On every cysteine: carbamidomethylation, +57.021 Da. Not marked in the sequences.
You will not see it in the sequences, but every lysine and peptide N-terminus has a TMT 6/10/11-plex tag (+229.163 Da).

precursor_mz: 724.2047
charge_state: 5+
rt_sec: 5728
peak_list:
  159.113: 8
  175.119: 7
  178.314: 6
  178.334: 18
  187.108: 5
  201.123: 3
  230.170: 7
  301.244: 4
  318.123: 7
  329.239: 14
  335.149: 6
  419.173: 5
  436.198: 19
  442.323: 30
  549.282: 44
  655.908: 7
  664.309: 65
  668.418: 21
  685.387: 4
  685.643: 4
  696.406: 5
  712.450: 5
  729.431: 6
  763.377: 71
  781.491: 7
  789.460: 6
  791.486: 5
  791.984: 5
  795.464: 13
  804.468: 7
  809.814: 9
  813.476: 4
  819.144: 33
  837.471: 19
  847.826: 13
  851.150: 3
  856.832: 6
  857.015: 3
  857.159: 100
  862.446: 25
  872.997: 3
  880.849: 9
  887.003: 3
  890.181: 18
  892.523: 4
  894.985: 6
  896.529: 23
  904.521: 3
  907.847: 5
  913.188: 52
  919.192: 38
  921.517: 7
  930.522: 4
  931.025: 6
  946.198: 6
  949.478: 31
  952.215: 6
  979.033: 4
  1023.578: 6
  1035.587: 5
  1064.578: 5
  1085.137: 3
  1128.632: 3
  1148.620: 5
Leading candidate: VIPELN(deam)GKLTGMAFRVPTANVSVVDLTCR
Reliability: 0.99
Mods: deamidation on N6
Calculated mass: 3615.9886 Da
Precursor error: -0.4 ppm
Share of listed intensity explained: 74%
Backbone bonds with an ion: 21 of 28
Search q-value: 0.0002
Measured neutral mass: 3615.987 Da
Stretches of unproven order: P3-E4, L5-N6, G7-K8, T10-G11, M12-A13, F14-R15, P17-T18
Ions assigned: {"159.113": "int VS-CO", "175.119": "y1", "187.108": "int VS", "230.170": "intact tag", "301.244": "a1", "318.123": "y2-NH3", "329.239": "b1", "335.149": "y2", "419.173": "y3-NH3", "436.198": "y3", "442.323": "b2", "549.282": "y4", "655.908": "b8 2+", "664.309": "y5", "668.418": "b4", "696.406": "b15 3+", "712.450": "b9 2+", "729.431": "b16 3+", "763.377": "y6", "791.486": "b11 2+", "791.984": "b11 2+ isotope", "795.464": "b18 3+", "819.144": "b19 3+", "857.159": "b20 3+", "862.446": "y7", "890.181": "b21 3+", "892.523": "b13 2+", "896.529": "b6", "919.192": "b22 3+", "949.478": "y8", "952.215": "b23 3+", "1023.578": "b25 3+", "1035.587": "b15-NH3 2+", "1085.137": "b16-NH3 2+"}

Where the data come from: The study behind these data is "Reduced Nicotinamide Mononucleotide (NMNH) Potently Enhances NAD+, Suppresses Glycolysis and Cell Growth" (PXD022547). Species sampled: Homo sapiens. Recorded for this sample: material: cultured cells. Peptides were generated by digestion with trypsin. Fragmentation by HCD; spectra measured on Orbitrap Fusion Lumos.